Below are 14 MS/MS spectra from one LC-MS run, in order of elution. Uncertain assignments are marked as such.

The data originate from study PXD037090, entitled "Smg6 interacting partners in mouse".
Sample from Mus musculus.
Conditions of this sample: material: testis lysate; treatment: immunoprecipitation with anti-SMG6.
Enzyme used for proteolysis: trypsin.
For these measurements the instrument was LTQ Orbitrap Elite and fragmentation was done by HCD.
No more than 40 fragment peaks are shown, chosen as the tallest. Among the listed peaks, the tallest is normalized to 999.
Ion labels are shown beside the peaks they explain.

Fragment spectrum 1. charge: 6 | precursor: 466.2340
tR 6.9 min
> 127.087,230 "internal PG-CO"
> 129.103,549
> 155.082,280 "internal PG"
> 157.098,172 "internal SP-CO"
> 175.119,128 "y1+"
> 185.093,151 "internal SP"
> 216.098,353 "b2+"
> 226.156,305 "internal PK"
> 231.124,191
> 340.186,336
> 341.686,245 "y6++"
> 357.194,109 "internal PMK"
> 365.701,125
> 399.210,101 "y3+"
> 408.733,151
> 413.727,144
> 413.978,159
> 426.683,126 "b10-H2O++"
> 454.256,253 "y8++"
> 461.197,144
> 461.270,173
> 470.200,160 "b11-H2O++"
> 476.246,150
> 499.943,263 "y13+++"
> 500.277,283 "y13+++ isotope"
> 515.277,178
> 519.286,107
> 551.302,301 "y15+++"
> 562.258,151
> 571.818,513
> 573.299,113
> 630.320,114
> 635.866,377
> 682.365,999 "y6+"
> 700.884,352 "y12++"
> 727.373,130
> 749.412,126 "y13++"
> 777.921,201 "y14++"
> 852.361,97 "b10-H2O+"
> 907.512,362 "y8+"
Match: SQAGHAGSSSSPSPGPPMKHPKPSVHSR [fairly confident, 90%]
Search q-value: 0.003; Protein match: Nuclear transition protein 2 (Tnp2, P11378)

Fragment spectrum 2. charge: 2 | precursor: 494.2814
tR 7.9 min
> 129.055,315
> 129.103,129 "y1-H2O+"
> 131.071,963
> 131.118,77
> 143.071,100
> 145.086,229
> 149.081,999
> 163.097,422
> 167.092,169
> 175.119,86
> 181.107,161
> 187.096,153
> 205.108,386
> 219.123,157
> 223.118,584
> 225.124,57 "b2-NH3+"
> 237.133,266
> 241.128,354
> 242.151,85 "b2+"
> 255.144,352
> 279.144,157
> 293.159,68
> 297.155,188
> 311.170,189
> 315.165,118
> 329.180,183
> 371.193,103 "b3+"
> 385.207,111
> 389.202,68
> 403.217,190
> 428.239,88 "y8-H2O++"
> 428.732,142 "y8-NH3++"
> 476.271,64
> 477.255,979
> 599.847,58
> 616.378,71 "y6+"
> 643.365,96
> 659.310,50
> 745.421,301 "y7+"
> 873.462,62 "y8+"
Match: LQELEGAVK with an M+1 precursor [tentative, 50%]

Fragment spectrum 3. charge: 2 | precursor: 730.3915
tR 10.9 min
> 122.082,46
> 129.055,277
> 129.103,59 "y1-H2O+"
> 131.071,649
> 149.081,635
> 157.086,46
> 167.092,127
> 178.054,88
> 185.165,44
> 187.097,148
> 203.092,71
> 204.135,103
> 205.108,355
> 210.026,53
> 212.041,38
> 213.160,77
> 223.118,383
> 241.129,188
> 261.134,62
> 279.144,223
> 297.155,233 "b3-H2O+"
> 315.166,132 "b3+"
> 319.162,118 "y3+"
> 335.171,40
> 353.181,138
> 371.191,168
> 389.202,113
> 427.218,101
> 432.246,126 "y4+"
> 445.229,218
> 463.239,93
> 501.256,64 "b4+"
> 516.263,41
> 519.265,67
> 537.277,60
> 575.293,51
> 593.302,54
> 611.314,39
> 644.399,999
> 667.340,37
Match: KADWALRWIGDK with an M+1 precursor [tentative, 45%]; GEALRAWRASWR with an M+1 precursor [doubtful, 15%]
More than one peptide fits the precursor and some of the fragments.

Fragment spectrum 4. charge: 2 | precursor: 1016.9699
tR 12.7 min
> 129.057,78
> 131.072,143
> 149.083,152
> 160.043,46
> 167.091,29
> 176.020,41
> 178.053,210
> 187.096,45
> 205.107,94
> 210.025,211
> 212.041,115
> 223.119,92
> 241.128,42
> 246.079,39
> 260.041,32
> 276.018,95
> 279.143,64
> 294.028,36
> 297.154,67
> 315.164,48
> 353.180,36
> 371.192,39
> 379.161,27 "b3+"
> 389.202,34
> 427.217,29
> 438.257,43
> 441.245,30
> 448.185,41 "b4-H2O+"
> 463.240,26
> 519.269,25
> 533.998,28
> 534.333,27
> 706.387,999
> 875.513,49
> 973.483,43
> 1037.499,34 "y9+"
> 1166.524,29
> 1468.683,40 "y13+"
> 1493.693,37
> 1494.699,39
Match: SYQSVTCQVTHEGHTVEK [tentative, 60%]

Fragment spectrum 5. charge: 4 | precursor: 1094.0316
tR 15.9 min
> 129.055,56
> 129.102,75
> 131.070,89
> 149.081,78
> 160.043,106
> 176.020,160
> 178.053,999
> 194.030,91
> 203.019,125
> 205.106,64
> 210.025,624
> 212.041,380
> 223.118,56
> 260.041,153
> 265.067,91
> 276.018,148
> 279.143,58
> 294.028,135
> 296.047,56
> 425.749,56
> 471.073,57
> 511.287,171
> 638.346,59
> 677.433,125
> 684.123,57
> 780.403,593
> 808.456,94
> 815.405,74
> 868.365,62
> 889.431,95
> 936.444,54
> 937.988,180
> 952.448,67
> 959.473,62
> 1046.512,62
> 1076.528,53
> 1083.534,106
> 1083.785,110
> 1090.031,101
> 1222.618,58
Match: unknown

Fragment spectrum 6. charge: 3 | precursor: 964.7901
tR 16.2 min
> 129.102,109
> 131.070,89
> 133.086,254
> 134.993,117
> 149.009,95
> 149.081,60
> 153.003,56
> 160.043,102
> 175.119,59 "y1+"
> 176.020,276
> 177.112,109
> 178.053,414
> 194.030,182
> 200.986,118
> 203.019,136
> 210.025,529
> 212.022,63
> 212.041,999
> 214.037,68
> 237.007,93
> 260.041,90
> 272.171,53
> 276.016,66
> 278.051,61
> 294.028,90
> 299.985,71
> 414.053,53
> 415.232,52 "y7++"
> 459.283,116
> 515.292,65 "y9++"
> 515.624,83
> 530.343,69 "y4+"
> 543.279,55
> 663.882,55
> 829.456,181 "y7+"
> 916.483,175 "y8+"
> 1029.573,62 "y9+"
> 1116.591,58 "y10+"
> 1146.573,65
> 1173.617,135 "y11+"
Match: SAQGTESGKDSEQEN[Deamidated]GLGSLSPSDLNKR [tentative, 40%]; SAQGTESGKDSEQENGLGSLSPSDLNKR with an M+1 precursor [tentative, 40%]
The 1 Da shift has two readings: isotope or deamidation.
Protein match: Telomerase-binding protein EST1A (Smg6, P61406)

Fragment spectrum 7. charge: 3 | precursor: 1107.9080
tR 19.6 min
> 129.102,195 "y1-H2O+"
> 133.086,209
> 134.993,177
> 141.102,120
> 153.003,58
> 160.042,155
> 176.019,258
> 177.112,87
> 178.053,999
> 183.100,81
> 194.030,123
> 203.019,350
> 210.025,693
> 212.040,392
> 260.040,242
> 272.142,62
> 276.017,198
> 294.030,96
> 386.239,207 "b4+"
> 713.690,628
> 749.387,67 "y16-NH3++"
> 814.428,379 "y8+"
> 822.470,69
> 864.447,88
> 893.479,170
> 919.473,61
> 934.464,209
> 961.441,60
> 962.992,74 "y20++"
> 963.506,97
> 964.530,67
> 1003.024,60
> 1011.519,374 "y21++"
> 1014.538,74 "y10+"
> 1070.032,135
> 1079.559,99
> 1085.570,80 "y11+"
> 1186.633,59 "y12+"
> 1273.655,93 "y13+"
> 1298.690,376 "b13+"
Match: TKVGDAVKAAEEVPPPSEGLASTATVPETTPAAK with an M+2 precursor [tentative, 60%]

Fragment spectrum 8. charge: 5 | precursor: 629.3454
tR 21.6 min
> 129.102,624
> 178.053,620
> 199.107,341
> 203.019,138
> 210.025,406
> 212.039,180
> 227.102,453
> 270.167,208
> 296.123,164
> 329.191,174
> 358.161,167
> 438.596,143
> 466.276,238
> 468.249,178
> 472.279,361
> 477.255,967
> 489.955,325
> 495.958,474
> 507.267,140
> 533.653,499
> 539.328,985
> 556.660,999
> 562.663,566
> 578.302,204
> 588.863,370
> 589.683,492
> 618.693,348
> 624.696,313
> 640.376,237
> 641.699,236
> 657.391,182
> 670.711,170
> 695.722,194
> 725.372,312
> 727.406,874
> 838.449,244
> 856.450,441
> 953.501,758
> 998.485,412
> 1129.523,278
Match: not identified

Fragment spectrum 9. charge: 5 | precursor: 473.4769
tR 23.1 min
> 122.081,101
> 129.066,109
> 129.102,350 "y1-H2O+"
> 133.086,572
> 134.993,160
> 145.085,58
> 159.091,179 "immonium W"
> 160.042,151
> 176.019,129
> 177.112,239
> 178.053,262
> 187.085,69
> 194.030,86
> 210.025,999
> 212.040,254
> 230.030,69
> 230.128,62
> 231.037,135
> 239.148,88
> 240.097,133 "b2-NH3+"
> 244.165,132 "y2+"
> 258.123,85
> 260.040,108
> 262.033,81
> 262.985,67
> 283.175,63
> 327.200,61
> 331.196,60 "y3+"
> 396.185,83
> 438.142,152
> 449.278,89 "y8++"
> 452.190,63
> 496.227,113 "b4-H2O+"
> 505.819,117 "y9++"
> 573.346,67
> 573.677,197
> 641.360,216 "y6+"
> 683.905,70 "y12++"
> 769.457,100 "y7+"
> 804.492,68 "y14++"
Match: QQAWIQKINELIKKPNVSPK with an M+1 precursor [fairly confident, 85%]
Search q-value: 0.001; Protein match: Cell growth-regulating nucleolar protein (Lyar, Q08288)

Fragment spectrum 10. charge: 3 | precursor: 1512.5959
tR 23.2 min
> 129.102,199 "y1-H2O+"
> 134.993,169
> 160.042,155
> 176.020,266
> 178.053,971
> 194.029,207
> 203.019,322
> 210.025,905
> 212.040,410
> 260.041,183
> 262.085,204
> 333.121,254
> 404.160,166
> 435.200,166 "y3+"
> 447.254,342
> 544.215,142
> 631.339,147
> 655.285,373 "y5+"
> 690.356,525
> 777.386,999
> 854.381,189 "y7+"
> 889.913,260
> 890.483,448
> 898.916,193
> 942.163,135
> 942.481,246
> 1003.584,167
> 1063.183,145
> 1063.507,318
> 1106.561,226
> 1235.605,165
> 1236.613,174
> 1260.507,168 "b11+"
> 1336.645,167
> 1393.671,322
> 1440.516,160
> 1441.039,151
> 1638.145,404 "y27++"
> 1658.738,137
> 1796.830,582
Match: LNSGDWGC[Carbamidomethyl]C[Carbamidomethyl]PIPEAVC[Carbamidomethyl]C[Carbamidomethyl]SDNQHC[Carbamidomethyl]C[Carbamidomethyl]PQGFTC[Carbamidomethyl]LAQGYC[Carbamidomethyl]QK with an M+1 precursor [doubtful, 30%]; LNSGDWGC[Carbamidomethyl]C[Carbamidomethyl]PIPEAVC[Carbamidomethyl]C[Carbamidomethyl]SDNQHC[Carbamidomethyl]C[Carbamidomethyl]PQ[Deamidated]GFTC[Carbamidomethyl]LAQGYC[Carbamidomethyl]QK [doubtful, 15%]; LN[Deamidated]SGDWGC[Carbamidomethyl]C[Carbamidomethyl]PIPEAVC[Carbamidomethyl]C[Carbamidomethyl]SDNQHC[Carbamidomethyl]C[Carbamidomethyl]PQGFTC[Carbamidomethyl]LAQGYC[Carbamidomethyl]QK [doubtful, 5%]

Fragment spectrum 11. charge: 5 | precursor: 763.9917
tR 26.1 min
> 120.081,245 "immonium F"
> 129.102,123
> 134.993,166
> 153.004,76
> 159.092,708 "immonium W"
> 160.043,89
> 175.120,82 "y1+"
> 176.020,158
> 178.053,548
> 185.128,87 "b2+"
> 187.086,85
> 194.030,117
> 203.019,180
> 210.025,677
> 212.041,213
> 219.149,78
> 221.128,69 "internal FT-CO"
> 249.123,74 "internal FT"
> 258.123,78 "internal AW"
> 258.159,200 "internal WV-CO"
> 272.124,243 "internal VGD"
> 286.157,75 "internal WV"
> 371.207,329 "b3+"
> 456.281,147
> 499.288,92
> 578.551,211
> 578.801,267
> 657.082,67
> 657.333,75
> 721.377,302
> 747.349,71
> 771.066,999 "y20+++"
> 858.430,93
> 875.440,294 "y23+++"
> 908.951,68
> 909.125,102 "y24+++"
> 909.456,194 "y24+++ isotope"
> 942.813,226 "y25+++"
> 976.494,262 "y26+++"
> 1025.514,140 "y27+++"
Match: LAWVGDVFTTTPTDPRPLTSPLRQAADEEEKSMR with an M+1 precursor [fairly confident, 85%]
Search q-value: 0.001; Protein match: Protein PRRC2A (Prrc2a, Q7TSC1)

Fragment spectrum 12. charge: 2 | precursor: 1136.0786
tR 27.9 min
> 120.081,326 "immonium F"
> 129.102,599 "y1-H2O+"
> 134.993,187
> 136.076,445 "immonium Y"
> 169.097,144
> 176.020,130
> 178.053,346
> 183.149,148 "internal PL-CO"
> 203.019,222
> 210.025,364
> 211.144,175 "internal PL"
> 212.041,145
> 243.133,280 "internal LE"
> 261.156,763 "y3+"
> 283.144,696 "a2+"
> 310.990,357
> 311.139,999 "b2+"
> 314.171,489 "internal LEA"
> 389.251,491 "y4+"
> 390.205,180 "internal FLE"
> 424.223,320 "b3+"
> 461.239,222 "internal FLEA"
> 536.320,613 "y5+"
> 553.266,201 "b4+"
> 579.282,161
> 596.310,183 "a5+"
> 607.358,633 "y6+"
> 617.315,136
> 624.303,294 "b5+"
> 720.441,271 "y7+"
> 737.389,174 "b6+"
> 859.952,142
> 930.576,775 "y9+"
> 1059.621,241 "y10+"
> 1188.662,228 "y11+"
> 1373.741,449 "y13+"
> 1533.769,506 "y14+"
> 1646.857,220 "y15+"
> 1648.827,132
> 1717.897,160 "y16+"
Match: YFLEALC[Carbamidomethyl]GQEEPLLAFKGGK with an M+1 precursor [confident, 99%]
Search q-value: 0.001; Protein match: Telomerase-binding protein EST1A (Smg6, P61406)

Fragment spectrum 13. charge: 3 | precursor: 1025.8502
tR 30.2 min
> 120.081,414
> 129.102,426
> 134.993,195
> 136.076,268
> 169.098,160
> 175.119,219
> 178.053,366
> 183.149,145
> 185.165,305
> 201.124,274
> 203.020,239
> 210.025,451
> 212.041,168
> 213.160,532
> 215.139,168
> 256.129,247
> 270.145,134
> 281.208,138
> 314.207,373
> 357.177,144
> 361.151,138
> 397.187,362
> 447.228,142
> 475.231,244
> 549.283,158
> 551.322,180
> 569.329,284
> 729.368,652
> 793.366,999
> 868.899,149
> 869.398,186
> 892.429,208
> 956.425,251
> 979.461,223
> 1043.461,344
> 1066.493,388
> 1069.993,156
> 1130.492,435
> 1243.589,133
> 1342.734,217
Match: unidentified

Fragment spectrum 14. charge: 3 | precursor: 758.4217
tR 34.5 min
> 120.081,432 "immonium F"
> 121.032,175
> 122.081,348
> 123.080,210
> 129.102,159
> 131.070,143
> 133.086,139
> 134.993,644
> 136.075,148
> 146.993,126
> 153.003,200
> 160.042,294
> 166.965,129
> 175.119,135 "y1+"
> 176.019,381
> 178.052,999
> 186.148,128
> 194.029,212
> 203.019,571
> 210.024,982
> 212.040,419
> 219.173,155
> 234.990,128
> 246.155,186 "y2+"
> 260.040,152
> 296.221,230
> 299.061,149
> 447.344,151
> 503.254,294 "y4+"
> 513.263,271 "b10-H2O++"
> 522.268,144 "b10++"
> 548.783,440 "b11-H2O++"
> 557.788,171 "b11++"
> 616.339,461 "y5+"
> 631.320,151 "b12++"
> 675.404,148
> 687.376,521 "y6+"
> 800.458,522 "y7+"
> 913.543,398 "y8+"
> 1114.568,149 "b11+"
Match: NAKEAD[Methyl]VSLTAFVLIALQEAR [tentative, 40%]; NAK[Methyl]EADVSLTAFVLIALQEAR [doubtful, 25%]; NAKE[Methyl]ADVSLTAFVLIALQEAR [doubtful, 15%]
Too few site-determining ions to place the modification firmly.
Protein match: Complement C3 (C3, P01027)